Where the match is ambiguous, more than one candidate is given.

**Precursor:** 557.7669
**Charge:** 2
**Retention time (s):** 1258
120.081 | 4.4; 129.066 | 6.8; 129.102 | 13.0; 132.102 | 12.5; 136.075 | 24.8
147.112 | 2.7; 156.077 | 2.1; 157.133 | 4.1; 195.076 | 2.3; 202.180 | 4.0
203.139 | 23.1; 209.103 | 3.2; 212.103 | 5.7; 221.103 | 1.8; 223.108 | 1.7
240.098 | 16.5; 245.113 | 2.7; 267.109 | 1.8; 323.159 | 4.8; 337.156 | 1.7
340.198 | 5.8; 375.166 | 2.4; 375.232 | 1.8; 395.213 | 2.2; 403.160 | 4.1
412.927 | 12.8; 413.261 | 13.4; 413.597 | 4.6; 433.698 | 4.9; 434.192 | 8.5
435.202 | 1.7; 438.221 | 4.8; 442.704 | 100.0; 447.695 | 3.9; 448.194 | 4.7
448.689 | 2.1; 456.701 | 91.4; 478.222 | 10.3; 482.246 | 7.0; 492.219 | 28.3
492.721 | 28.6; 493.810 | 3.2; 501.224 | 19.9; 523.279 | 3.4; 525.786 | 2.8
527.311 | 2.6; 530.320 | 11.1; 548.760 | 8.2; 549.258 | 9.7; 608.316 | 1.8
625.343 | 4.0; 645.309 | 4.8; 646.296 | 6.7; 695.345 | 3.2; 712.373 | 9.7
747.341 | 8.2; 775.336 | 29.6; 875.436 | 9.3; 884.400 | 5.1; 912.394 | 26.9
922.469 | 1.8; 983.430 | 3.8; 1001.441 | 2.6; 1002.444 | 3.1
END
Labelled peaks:
- y1, 132.10
- y2, 203.14
- y3, 340.20
- y5, 625.34
- y6, 712.37
- y7, 875.44
- y7 2+, 438.22
- b2, 240.10
- b3, 403.16
- b5, 646.30
- b6, 775.34
- b7, 912.39
- b7 2+, 456.70
- b8, 983.43
- b8 2+, 492.22
- y5-NH3, 608.32
- y6-NH3, 695.35
- b7-H2O 2+, 447.70
- a2, 212.10
- a3, 375.17
- a6, 747.34
- a7, 884.40
- prec-H2O 2+, 548.76
- prec-NH3 2+, 549.26
- int(HA), 209.10
- int(EH), 267.11
- imm Y, 136.08
- b8 2+ M+1, 492.72
Plausible peptides:
#1 [Gln->pyro-Glu]-QQYSREHAL (prob. 0.99)
PTMs: cyclisation to pyroglutamate on the N-terminus | Chemical formula: C48H71N15O16 | Theoretical neutral mass: 1113.5203 Da | Matched intensity: 58% | Protein match: Nuclear receptor-interacting protein 1 (NRIP1, P48552) | Position in protein: 277-285 | Measured neutral mass: 1113.519 Da | Stretches of unproven order: Q1-Q2

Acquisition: Source organism: Homo sapiens. Recorded for this sample: strain: LP-1; material: cell line MHC class I immunopeptides; extract: 50% acetonitrile C18 elution. No protease step here; the peptides were measured undigested. Acquisition details: instrument Q Exactive, fragmentation HCD.